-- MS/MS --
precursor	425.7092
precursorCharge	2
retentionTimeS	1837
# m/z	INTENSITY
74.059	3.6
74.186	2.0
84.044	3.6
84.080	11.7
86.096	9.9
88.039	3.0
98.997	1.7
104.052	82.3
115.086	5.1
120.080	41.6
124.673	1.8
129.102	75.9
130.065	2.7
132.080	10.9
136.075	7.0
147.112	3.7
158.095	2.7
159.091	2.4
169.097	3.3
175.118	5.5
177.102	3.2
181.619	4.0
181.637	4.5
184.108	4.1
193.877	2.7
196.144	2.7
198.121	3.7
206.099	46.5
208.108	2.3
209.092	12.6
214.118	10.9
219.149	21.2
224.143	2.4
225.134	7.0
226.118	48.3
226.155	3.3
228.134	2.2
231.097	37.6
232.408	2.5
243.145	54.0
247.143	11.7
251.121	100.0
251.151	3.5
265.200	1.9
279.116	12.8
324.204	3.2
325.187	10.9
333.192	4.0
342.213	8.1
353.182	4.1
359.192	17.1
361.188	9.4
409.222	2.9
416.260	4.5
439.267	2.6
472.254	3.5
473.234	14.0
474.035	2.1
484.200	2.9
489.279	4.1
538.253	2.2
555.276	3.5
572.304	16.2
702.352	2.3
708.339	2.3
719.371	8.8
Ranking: {"MFVNKPD": "98%"}
Modifications: none; Formula: C38H59N9O11S; Monoisotopic mass: 849.4055 Da; Mass error: -1.9 ppm; Intensity explained: 58%; Measured neutral mass: 849.404 Da
Peak assignments:
- 84.080: imm K-NH3
- 88.039: imm D
- 104.052: imm M
- 120.080: imm F
- 214.118: internal VN
- 219.149: internal FV-CO
- 226.155: internal KP
- 231.097: y2
- 243.145: internal NK
- 247.143: internal FV
- 251.121: a2
- 279.116: b2
- 342.213: internal VNK
- 359.192: y3
- 361.188: internal FVN
- 439.267: internal VNKP
- 473.234: y4
- 489.279: internal FVNK
- 555.276: y5-NH3
- 572.304: y5
- 702.352: y6-NH3
- 719.371: y6

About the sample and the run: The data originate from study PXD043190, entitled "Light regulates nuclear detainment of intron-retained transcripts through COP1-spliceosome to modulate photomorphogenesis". This one is from Arabidopsis thaliana. For digestion, trypsin was used. For these measurements the instrument was Orbitrap Fusion and fragmentation was done by HCD.